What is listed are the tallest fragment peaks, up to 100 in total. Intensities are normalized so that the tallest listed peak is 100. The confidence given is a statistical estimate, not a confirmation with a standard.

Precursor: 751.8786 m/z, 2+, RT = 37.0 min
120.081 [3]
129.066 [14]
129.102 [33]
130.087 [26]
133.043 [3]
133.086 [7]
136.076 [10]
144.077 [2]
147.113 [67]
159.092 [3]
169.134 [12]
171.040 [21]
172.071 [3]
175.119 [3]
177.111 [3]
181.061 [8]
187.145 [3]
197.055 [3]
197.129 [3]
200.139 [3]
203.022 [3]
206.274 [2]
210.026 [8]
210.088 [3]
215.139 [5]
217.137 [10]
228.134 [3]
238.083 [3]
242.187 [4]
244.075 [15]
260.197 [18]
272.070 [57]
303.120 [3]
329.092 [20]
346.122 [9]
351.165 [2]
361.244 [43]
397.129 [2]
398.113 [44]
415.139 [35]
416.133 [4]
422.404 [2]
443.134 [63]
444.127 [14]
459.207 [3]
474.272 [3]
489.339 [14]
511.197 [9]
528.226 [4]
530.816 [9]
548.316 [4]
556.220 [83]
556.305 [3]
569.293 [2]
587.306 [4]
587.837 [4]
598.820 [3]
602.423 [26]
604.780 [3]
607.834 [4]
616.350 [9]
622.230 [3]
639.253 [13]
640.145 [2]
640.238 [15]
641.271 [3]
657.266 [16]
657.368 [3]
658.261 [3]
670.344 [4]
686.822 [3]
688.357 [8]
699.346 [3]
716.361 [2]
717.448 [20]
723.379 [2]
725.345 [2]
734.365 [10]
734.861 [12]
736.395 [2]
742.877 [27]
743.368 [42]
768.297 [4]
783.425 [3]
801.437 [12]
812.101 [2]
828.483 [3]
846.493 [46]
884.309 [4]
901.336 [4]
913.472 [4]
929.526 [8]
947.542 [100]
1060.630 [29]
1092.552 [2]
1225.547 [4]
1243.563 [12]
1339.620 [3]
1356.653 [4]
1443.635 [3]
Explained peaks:
- y1-H2O, 129.102
- y1-NH3, 130.087
- C(cam) immonium, 133.043
- int. GN-CO, 144.077
- y1, 147.113
- int. GN, 172.071
- int. LT-CO, 187.145
- int. LT-H2O, 197.129
- int. NL-CO, 200.139
- int. LT, 215.139
- int. NL, 228.134
- y2-H2O, 242.187
- a2, 244.075
- y2, 260.197
- b2, 272.070
- b3, 329.092
- int. TED, 346.122
- y3, 361.244
- a4, 415.139
- b4, 443.134
- int. LTED, 459.207
- y8++, 474.272
- y4, 489.339
- a5, 528.226
- y9++, 530.816
- b5, 556.220
- y10++, 587.837
- y5, 602.423
- y11-NH3++, 607.834
- y11++, 616.350
- b6-H2O, 639.253
- b6-NH3, 640.238
- b6, 657.266
- y6, 717.448
- p-H2O++, 742.877
- p-NH3++, 743.368
- b7-H2O, 768.297
- y7-H2O, 828.483
- y7, 846.493
- b8-NH3, 884.309
- b8, 901.336
- y8-H2O, 929.526
- y8, 947.542
- y9, 1060.630
- b11-H2O, 1225.547
- b11, 1243.563
- b12-NH3, 1339.620
- b12, 1356.653
Likeliest peptide: [-17.0265]-QC[+57.0215]GNLTEDLKTIK
Probability correct: 99%
Competing matches: none found
Elemental formula: C63H107N17O23S; Theoretical neutral mass: 1501.7446 Da; Precursor error: -1.3 ppm; Protein's organism: Homo sapiens; Measured neutral mass: 1501.743 Da; Residues the ladder does not order: Q1-C2

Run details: Sample: Homo sapiens. Experimental condition: strain: HEK293; material: cells; extract: anti-FLAG immunoprecipitate. For digestion, trypsin was used. The peptide ions were fragmented by HCD.